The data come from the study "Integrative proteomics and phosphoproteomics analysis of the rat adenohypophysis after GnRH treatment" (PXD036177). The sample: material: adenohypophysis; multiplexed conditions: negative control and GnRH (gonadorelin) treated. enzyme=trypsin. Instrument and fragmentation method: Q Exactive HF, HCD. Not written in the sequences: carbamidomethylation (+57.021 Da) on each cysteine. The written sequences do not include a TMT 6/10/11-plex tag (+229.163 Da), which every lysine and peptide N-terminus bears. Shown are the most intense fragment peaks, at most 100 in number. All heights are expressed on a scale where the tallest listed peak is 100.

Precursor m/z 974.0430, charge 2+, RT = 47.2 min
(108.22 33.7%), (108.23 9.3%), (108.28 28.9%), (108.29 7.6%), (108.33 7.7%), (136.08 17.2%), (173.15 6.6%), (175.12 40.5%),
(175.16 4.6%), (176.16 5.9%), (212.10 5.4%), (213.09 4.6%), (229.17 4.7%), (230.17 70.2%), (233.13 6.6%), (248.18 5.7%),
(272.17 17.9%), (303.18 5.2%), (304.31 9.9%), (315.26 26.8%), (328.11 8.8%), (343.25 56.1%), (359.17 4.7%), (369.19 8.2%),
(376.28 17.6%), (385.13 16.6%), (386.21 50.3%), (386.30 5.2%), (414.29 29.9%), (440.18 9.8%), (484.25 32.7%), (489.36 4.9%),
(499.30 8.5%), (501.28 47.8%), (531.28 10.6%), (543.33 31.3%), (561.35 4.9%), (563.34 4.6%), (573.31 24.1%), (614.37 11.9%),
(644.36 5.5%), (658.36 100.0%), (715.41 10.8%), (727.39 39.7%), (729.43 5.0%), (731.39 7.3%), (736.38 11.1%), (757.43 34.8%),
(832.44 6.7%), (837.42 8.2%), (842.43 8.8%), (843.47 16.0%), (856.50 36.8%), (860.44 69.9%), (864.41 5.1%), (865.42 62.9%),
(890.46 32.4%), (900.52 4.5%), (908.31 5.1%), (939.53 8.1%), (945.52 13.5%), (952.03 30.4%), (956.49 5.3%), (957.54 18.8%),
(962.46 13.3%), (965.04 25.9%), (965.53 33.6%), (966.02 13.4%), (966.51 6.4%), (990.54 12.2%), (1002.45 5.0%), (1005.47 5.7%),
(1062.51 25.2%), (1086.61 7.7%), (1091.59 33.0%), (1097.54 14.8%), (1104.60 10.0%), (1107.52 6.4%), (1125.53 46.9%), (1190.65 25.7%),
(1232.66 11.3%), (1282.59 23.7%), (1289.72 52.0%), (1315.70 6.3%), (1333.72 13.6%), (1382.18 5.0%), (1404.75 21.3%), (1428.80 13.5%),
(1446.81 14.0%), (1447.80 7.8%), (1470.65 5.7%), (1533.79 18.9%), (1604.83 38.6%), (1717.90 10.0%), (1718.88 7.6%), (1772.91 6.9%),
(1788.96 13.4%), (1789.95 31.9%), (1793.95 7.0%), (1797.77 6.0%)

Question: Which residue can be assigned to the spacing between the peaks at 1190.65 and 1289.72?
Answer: The residue mass of valine (V) is 99.07, which matches the gap of 99.07.

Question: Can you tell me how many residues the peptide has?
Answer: A total of 15 residues.

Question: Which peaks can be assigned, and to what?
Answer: y(1)+ +R = 175.12 | y(2)+ +Q = 303.18 | y(4)+ +PT = 501.28 | y(5)+ +L = 614.37 | y(6)+ +T = 715.41 | y(7)+ +Q = 843.47 | y(8)+ +F = 990.54 | y(9)+ +T = 1091.59 | y(10)+ +V = 1190.65 | y(11)+ +V = 1289.72 | y(12)+ +D = 1404.75 | y(13)+ +E = 1533.79 | y(14)+ +A = 1604.83 | b(1)+ +L = 343.25 | b(2)+ +A = 414.29 | b(3)+ +E = 543.33 | b(4)+ +D = 658.36 | b(5)+ +V = 757.43 | b(6)+ +V = 856.50 | b(7)+ +T = 957.54 | b(8)+ +F = 1104.60 | b(9)+ +Q = 1232.66 | b(10)+ +T = 1333.72 | b(11)+ +L = 1446.81 | y(3)-H2O+ = 386.21 | y(4)-NH3+ = 484.25 | b(7)-H2O+ = 939.53 | b(8)-H2O+ = 1086.61 | b(10)-H2O+ = 1315.70 | b(11)-H2O+ = 1428.80 | a(1)+ = 315.26 | a(2)+ = 386.30 | a(5)+ = 729.43 | prec-H2O++ = 965.04 | prec-NH3++ = 965.53 | whole tag = 230.17

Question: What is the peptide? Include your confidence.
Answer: LAEDVVTFQTLPTQR
ID confidence: 99%

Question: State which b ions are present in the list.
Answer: b1, b2, b3, b4, b5, b6, b7, b8, b9, b10 and b11.

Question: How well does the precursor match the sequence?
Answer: The calculated value is m/z 974.0411, and the resulting error is +2.0 ppm.

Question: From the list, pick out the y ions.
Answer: y1, y2, y4, y5, y6, y7, y8, y9, y10, y11, y12, y13 and y14.

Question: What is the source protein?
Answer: Exportin-5 (Xpo5, A0A8I6AKL8), residues 160 to 174; number of other genes with the same peptide: 1.